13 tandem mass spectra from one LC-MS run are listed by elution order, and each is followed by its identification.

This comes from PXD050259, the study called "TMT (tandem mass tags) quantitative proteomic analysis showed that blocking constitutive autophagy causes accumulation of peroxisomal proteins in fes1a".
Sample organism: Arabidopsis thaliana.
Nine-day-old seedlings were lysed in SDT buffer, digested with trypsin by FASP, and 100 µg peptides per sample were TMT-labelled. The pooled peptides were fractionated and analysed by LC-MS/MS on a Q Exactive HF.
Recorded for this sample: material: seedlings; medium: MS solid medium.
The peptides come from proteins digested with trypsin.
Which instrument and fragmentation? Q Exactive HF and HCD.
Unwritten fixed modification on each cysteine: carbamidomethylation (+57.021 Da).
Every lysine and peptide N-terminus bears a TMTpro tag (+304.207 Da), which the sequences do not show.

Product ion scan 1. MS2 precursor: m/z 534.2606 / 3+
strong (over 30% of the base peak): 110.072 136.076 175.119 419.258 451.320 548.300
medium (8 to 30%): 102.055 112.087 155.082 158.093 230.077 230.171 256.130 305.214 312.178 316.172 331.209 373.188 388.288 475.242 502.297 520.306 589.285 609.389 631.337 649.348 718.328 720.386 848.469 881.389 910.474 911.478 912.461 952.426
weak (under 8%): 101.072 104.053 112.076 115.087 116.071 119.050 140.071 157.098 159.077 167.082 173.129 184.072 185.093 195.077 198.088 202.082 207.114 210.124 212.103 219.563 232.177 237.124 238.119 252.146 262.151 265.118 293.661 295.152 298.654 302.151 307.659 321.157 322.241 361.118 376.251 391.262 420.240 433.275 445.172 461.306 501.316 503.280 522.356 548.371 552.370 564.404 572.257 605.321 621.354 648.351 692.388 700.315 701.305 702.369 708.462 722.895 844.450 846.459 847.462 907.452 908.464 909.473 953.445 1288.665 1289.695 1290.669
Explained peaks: 175.119 -> y1+ +R, 312.178 -> y2+ +H, 475.242 -> y3+ +Y, 589.285 -> y4+ +N, 718.328 -> y5+ +E, 881.389 -> y6+ +Y, 952.426 -> y7+ +A, 419.258 -> b1+ +N, 548.300 -> b2+ +E, 649.348 -> b3+ +T, 720.386 -> b4+ +A, 158.093 -> y1-NH3+, 295.152 -> y2-NH3+, 572.257 -> y4-NH3+, 700.315 -> y5-H2O+, 701.305 -> y5-NH3+, 631.337 -> b3-H2O+, 702.369 -> b4-H2O+, 391.262 -> a1+, 520.306 -> a2+, 621.354 -> a3+, 692.388 -> a4+, 102.055 -> Imm-E, 110.072 -> Imm-H, 112.087 -> Imm-R-NH3, 136.076 -> Imm-Y, 305.214 -> tag ion
Possible identities:
  NETAYENYHR 99%

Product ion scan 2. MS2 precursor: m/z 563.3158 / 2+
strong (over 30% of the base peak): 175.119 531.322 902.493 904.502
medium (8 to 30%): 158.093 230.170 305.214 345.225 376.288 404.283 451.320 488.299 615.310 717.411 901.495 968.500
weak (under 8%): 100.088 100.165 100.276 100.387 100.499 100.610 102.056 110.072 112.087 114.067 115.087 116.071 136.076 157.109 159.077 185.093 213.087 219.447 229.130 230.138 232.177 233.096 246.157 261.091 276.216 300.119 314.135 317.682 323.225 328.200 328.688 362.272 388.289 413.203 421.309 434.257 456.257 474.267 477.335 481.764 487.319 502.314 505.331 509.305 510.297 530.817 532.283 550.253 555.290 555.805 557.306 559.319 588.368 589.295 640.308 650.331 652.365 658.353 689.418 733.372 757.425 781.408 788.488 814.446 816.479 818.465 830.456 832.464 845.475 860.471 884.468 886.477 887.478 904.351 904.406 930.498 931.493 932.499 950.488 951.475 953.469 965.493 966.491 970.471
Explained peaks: 175.119 -> y1+ +R, 246.157 -> y2+ +A, 345.225 -> y3+ +V, 474.267 -> y4+ +E, 404.283 -> b1+ +V, 505.331 -> b2+ +T, 652.365 -> b3+ +M(+15.99), 781.408 -> b4+ +E, 157.109 -> y1-H2O+, 158.093 -> y1-NH3+, 229.130 -> y2-NH3+, 328.200 -> y3-NH3+, 456.257 -> y4-H2O+, 557.306 -> y5-CH4SO+, 658.353 -> y6-CH4SO+, 487.319 -> b2-H2O+, 588.368 -> b3-CH4SO+, 717.411 -> b4-CH4SO+, 816.479 -> b5-CH4SO+, 376.288 -> a1+, 477.335 -> a2+, 531.322 -> parent-CH4SO++, 102.056 -> Imm-E, 112.087 -> Imm-R-NH3, 305.214 -> tag ion
Possible identities:
  VTM(+15.99)EVAR 99%

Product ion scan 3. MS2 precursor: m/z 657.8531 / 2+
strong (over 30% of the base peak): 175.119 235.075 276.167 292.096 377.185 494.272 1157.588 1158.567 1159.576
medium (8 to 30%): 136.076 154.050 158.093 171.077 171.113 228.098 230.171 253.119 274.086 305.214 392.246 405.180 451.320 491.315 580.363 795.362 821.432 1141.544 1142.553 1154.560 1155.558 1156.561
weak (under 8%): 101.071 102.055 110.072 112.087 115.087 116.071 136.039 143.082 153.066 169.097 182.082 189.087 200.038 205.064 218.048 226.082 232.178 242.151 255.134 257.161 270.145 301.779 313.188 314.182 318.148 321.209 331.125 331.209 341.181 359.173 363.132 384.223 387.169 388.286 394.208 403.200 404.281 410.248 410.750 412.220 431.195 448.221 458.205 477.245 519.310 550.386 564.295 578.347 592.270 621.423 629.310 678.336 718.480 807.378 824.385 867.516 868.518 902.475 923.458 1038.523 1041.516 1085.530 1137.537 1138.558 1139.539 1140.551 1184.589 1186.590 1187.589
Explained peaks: 175.119 -> y1+ +R, 331.209 -> y3+ +GV, 494.272 -> y4+ +Y, 824.385 -> y7+ +SQD, 923.458 -> y8+ +V, 392.246 -> b1+ +S, 491.315 -> b2+ +V, 578.347 -> b3+ +S, 821.432 -> b5+ +QD, 1041.516 -> b7+ +YG, 158.093 -> y1-NH3+, 257.161 -> y2-NH3+, 314.182 -> y3-NH3+, 477.245 -> y4-NH3+, 592.270 -> y5-NH3+, 331.125 -> SQD internal, 101.071 -> Imm-Q, 112.087 -> Imm-R-NH3, 136.076 -> Imm-Y, 305.214 -> tag ion
Possible identities:
  SVSQDYGVR 99%

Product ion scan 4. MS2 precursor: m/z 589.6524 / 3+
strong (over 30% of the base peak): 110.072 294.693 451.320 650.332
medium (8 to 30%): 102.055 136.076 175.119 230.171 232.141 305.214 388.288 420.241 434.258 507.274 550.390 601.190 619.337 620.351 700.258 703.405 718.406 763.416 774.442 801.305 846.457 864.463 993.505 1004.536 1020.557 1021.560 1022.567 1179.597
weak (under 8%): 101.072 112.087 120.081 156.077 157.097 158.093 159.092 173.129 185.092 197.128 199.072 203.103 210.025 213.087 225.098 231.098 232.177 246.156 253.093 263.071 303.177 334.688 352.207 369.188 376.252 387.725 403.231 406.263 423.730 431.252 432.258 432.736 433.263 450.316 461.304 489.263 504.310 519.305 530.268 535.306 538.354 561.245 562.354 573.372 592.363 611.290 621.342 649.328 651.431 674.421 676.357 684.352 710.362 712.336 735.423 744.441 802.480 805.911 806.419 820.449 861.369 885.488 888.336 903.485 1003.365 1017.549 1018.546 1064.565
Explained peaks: 451.320 -> y1+ +K, 294.693 -> y2++ +H, 703.405 -> y3+ +D, 352.207 -> y3++, 774.442 -> y4+ +A, 387.725 -> y4++, 903.485 -> y5+ +E, 1004.536 -> y6+ +T, 434.258 -> b1+ +E, 535.306 -> b2+ +T, 650.332 -> b3+ +D, 763.416 -> b4+ +I, 864.463 -> b5+ +T, 993.505 -> b6+ +E, 846.457 -> b5-H2O+, 406.263 -> a1+, 735.423 -> a4+, 203.103 -> TE-CO internal, 213.087 -> TE-H2O internal, 225.098 -> DH-CO internal, 231.098 -> TE internal, 253.093 -> DH internal, 102.055 -> Imm-E, 110.072 -> Imm-H, 305.214 -> tag ion
Possible identities:
  ETDITEADHK 99%

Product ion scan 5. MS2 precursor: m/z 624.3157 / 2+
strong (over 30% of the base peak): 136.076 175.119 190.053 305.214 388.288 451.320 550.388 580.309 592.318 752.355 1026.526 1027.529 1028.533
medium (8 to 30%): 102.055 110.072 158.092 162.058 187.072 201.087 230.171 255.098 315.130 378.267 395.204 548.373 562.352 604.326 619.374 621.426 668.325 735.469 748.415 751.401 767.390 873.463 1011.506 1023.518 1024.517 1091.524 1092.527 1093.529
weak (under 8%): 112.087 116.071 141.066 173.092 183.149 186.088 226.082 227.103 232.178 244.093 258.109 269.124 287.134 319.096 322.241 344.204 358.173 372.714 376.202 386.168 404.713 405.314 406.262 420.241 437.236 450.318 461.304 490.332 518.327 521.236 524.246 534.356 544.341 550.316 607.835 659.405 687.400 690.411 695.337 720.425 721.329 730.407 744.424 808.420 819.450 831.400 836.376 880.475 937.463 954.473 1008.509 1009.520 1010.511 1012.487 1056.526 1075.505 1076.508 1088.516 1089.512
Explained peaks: 175.119 -> y1+ +R, 580.309 -> y4+ +YLE, 695.337 -> y5+ +D, 406.262 -> b1+ +T, 668.325 -> b3+ +M(+15.99)D, 158.092 -> y1-NH3+, 287.134 -> y2-NH3+, 604.326 -> b3-CH4SO+, 767.390 -> b4-CH4SO+, 880.475 -> b5-CH4SO+, 1009.520 -> b6-CH4SO+, 378.267 -> a1+, 592.318 -> parent-CH4SO++, 102.055 -> Imm-E, 112.087 -> Imm-R-NH3, 136.076 -> Imm-Y, 305.214 -> tag ion
Possible identities:
  TM(+15.99)DYLER 99%

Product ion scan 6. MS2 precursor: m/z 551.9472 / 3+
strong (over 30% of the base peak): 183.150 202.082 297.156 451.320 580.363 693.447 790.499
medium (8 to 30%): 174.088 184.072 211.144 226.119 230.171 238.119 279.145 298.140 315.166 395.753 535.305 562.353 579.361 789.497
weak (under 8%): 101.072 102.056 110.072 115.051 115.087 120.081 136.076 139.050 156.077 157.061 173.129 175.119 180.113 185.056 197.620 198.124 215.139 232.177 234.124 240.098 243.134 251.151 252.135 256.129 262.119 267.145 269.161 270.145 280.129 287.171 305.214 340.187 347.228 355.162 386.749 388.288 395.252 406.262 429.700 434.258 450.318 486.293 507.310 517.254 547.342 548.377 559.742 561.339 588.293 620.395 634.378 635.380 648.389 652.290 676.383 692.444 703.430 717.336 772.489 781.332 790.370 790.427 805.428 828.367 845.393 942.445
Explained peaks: 175.119 -> y1+ +R, 652.290 -> y5+, 781.332 -> y6+ +E, 406.262 -> b1+ +T, 535.305 -> b2+ +E, 648.389 -> b3+ +L, 517.254 -> y4-CH4SO+, 588.293 -> y5-CH4SO+, 717.336 -> y6-CH4SO+, 845.393 -> y7-CH4SO+, 942.445 -> y8-CH4SO+, 507.310 -> a2+, 620.395 -> a3+, 101.072 -> Imm-Q, 102.056 -> Imm-E, 305.214 -> tag ion
Possible identities:
  TELPQEACM(+15.99)VR 90%

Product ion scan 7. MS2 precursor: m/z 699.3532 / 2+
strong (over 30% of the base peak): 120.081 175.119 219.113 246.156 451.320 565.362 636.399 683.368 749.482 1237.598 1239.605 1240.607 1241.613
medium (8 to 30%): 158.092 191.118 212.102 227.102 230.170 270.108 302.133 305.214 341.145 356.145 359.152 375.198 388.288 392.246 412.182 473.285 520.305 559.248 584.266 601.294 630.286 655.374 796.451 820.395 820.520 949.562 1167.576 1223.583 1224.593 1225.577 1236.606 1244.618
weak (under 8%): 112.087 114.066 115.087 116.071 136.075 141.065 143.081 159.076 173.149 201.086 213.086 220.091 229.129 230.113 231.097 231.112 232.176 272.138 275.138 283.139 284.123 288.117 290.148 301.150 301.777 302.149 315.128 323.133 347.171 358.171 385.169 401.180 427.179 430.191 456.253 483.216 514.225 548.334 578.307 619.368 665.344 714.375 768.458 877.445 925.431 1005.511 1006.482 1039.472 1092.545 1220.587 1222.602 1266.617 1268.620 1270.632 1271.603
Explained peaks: 175.119 -> y1+ +R, 473.285 -> y4+ +NAL, 820.395 -> y7+ +SME, 1006.482 -> y9+ +GE, 392.246 -> b1+ +S, 578.307 -> b3+ +GE, 665.344 -> b4+ +S, 925.431 -> b6+ +ME, 1039.472 -> b7+ +N, 1223.583 -> b9+ +AL, 158.092 -> y1-NH3+, 456.253 -> y4-NH3+, 112.087 -> Imm-R-NH3, 305.214 -> tag ion, 1224.593 -> b9+ M+1
Possible identities:
  SGESMENALR 85%
  other 15%
Further peaks fit a co-eluting peptide: SQYIPEEAR, 2+, precursor 698.87. Ions: 246.156 -> y2+, 375.198 -> y3+, 520.305 -> b2+, 601.294 -> y5+, 683.368 -> b3+, 714.375 -> y6+, 796.451 -> b4+, 877.445 -> y7+

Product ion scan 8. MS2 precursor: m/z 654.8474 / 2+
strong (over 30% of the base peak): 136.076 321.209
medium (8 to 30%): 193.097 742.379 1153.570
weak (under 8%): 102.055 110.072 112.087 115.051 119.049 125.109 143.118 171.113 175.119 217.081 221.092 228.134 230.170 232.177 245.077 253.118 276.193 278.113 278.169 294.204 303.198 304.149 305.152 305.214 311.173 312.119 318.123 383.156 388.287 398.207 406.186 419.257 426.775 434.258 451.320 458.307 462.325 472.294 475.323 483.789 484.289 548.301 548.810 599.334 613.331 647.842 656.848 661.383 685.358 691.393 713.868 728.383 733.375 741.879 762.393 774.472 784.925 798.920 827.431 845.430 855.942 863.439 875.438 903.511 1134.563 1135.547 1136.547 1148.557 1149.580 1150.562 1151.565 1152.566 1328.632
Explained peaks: 175.119 -> y1+ +R, 406.186 -> y3+ +AC, 875.438 -> y7+, 434.258 -> b1+ +E, 548.301 -> b2+ +N, 661.383 -> b3+ +I, 774.472 -> b4+ +L, 903.511 -> b5+ +E, 1134.563 -> b7+ +AC, 318.123 -> y2-NH3+, 102.055 -> Imm-E, 112.087 -> Imm-R-NH3, 305.214 -> tag ion
Possible identities:
  ENILEACR 90%

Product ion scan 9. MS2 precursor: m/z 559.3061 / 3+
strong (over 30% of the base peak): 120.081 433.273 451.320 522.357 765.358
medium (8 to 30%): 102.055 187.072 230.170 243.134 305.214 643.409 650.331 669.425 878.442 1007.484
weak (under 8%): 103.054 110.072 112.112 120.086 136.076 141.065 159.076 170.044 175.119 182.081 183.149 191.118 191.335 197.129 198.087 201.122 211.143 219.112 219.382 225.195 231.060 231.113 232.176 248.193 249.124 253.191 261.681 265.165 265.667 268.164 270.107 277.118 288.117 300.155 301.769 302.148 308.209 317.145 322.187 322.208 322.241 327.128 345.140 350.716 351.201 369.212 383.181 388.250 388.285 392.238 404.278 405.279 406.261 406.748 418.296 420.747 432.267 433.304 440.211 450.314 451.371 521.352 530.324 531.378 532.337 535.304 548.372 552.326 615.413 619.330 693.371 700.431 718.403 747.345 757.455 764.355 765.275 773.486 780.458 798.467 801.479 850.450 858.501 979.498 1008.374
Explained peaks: 451.320 -> y1+ +K, 522.357 -> y2+ +A, 261.681 -> y2++, 669.425 -> y3+ +F, 798.467 -> y4+ +E, 406.261 -> b1+ +T, 535.304 -> b2+ +E, 650.331 -> b3+ +D, 765.358 -> b4+ +D, 878.442 -> b5+ +I, 1007.484 -> b6+ +E, 780.458 -> y4-H2O+, 747.345 -> b4-H2O+, 850.450 -> a5+, 191.118 -> FA-CO internal, 219.112 -> FA internal, 231.060 -> DD internal, 243.134 -> IE internal, 249.124 -> EF-CO internal, 277.118 -> EF internal, 102.055 -> Imm-E, 120.081 -> Imm-F, 305.214 -> tag ion
Possible identities:
  TEDDIEFAK 99%

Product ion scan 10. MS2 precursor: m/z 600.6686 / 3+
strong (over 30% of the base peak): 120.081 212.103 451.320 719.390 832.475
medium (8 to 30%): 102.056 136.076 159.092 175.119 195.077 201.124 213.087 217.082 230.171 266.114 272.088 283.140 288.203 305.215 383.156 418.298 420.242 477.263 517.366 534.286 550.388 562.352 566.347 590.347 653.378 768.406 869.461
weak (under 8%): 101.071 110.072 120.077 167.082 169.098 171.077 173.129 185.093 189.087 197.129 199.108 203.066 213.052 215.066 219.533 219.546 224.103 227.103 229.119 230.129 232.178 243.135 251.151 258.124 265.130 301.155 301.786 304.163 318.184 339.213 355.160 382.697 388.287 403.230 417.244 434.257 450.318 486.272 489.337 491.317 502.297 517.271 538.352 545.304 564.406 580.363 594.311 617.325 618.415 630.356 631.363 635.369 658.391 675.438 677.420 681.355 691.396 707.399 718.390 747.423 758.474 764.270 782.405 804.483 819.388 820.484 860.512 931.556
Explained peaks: 451.320 -> y1+ +K, 566.347 -> y2+ +D, 653.378 -> y3+ +S, 768.406 -> y4+ +D, 869.461 -> y5+ +T, 420.242 -> b1+ +D, 477.263 -> b2+ +G, 590.347 -> b3+ +I, 719.390 -> b4+ +E, 832.475 -> b5+ +L, 635.369 -> y3-H2O+, 318.184 -> y3-H2O++, 562.352 -> a3+, 691.396 -> a4+, 804.483 -> a5+, 102.056 -> Imm-E, 305.215 -> tag ion
Possible identities:
  DGIELVTDSDK 99%
Further peaks fit a co-eluting peptide: DGGFTETQLQELR, 3+, precursor 599.98. Ions: 175.119 -> y1+, 288.203 -> y2+, 417.244 -> y3+, 534.286 -> b3+, 545.304 -> y4+, 658.391 -> y5+, 681.355 -> b4+, 782.405 -> b5+

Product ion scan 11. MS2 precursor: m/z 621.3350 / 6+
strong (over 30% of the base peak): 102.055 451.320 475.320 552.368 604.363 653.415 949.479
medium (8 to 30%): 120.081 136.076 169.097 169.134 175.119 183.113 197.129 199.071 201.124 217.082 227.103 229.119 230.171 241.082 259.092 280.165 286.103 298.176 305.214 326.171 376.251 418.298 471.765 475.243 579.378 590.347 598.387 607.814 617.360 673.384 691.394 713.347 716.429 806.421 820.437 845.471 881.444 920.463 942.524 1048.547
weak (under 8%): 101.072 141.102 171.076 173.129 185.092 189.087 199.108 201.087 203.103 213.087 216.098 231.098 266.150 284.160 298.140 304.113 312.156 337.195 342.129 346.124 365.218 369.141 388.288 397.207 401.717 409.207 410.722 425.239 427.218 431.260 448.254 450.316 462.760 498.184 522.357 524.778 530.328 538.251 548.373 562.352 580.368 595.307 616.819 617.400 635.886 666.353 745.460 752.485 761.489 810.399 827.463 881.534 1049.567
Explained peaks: 451.320 -> y1+ +K, 552.368 -> y2+ +T, 653.415 -> y3+ +T, 752.485 -> y4+ +V, 881.534 -> y5+ +E, 376.251 -> b1+ +A, 475.320 -> b2+ +V, 604.363 -> b3+ +E, 691.394 -> b4+ +S, 820.437 -> b5+ +E, 949.479 -> b6+ +E, 1048.547 -> b7+ +V, 530.328 -> y7-H2O++, 673.384 -> b4-H2O+, 266.150 -> PAP internal, 280.165 -> SLP-H2O internal, 286.103 -> SES-H2O internal, 298.176 -> SLP internal, 304.113 -> SES internal, 326.171 -> PVE internal, 346.124 -> ESE internal, 365.218 -> PAPV internal, 397.207 -> APVE internal, 425.239 -> PVEV internal, 427.218 -> ESLP internal, 595.307 -> PAPVTE internal, 101.072 -> Imm-Q, 102.055 -> Imm-E, 305.214 -> tag ion
Possible identities:
  AVESEEVTTVSESLPAPVTESQAPVEVTTK 90%

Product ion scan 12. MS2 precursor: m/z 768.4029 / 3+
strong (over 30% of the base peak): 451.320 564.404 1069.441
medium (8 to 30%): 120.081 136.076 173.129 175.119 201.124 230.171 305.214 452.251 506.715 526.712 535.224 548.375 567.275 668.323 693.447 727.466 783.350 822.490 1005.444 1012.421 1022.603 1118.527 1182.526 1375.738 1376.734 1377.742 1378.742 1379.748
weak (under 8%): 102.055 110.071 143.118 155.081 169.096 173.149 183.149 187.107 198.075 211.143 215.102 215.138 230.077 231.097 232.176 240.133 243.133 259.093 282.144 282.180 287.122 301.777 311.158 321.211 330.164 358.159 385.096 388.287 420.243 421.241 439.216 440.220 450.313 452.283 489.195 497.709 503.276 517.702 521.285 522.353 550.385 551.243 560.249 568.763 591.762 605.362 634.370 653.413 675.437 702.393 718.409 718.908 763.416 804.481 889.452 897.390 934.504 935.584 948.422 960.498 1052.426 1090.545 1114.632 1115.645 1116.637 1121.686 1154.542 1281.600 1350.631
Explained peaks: 451.320 -> y1+ +K, 564.404 -> y2+ +L, 693.447 -> y3+ +E, 822.490 -> y4+ +E, 935.584 -> y5+ +I, 1022.603 -> y6+ +S, 1121.686 -> y7+ +V, 452.251 -> b1+ +M(+15.99), 567.275 -> b2+ +D, 668.323 -> b3+ +T, 783.350 -> b4+ +D, 897.390 -> b5+ +N, 1012.421 -> b6+ +D, 1069.441 -> b7+ +G, 1182.526 -> b8+ +I, 1281.600 -> b9+ +V, 675.437 -> y3-H2O+, 804.481 -> y4-H2O+, 503.276 -> b2-CH4SO+, 948.422 -> b6-CH4SO+, 1005.444 -> b7-CH4SO+, 1052.426 -> b7-NH3+, 1118.527 -> b8-CH4SO+, 1350.631 -> b10-H2O+, 169.096 -> VS-H2O internal, 173.129 -> SI-CO internal, 187.107 -> VS internal, 201.124 -> SI internal, 215.138 -> IE-CO internal, 230.077 -> DN internal, 231.097 -> EE-CO internal, 243.133 -> IE internal, 259.093 -> EE internal, 330.164 -> SIE internal, 102.055 -> Imm-E, 305.214 -> tag ion
Possible identities:
  M(+15.99)DTDNDGIVSIEELK 99%

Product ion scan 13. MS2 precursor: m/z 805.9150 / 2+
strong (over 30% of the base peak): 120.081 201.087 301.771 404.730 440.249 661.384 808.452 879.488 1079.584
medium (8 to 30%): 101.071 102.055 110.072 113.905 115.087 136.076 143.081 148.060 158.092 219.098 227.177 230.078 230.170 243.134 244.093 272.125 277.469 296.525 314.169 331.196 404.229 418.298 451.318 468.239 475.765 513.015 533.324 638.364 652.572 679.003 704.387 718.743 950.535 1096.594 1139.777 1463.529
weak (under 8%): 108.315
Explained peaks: 148.060 -> y1+ +E, 219.098 -> y2+ +A, 418.298 -> b1+ +L, 533.324 -> b2+ +D, 661.384 -> b3+ +Q, 808.452 -> b4+ +F, 879.488 -> b5+ +A, 950.535 -> b6+ +A, 201.087 -> y2-H2O+, 272.125 -> y3-H2O+, 115.087 -> AA-CO internal, 143.081 -> AA internal, 243.134 -> EL internal, 244.093 -> DQ internal, 314.169 -> AEL internal, 101.071 -> Imm-Q, 102.055 -> Imm-E, 120.081 -> Imm-F
Possible identities:
  LDQFAAELEAAE 99%